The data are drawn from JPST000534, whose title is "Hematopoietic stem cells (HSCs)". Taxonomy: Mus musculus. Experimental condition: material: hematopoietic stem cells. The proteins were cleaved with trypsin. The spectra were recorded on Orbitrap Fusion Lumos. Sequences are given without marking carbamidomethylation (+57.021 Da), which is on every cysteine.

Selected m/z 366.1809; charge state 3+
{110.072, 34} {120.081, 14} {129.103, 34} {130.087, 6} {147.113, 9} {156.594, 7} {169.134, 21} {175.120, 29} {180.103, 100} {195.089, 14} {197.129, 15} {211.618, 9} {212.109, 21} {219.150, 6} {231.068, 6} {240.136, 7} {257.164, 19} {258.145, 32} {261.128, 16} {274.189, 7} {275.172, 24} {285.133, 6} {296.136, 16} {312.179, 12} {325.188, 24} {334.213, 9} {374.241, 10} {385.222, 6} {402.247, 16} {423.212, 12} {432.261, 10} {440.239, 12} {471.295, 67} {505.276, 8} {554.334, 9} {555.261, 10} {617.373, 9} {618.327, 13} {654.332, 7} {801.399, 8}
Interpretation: TGHFVDQHR - 0.99
PTMs: none
Elemental formula: C47H69N17O14
Matched intensity: 26%
Backbone bonds with an ion: 6 of 8
Taxon: Mus musculus
Observed mass: 1095.521 Da
Peak assignments:
175.120: y1
312.179: y2
156.594: y2++
440.239: y3
555.261: y4
654.332: y5
801.399: y6
296.136: b3
423.212: y3-NH3
212.109: y3-NH3++
110.072: imm(H)
120.081: imm(F)